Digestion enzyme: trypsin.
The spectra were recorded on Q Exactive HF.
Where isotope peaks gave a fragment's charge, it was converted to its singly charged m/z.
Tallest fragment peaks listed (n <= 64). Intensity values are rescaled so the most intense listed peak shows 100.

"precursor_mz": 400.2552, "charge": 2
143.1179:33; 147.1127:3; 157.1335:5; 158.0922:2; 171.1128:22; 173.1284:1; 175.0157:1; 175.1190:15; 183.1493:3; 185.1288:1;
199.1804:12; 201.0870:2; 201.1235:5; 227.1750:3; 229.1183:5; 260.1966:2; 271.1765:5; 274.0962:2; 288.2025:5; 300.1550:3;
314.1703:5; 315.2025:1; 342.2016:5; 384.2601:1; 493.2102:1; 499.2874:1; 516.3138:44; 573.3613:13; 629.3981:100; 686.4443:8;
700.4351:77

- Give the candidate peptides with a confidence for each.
  VALDLLR
Assignment confidence: 99%

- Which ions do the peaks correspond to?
  a2	143.1179
internal-AL-CO	157.1335
y1-NH3	158.0922
b2	171.1128
y1	175.1190
internal-AL	185.1288
internal-LL-CO	199.1804
internal-LD-CO	201.1235
internal-LL	227.1750
internal-LD	229.1183
y2-NH3	271.1765
y2	288.2025
internal-ALD	300.1550
y5++	315.2025
internal-LDL	342.2016
y3-NH3	384.2601
y4-NH3	499.2874
y4	516.3138
y5	629.3981
y6	700.4351

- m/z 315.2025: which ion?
  The peak at m/z 315.2025 belongs to y5++, i.e. the last 5 residues (LDLLR), charge 2+.

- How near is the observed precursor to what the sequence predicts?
  The m/z calculates to 400.2554, so the error is -0.6 ppm.

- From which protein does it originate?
  Myb-binding protein 1A (Mybbp1a, Q7TPV4), residues 265 to 271.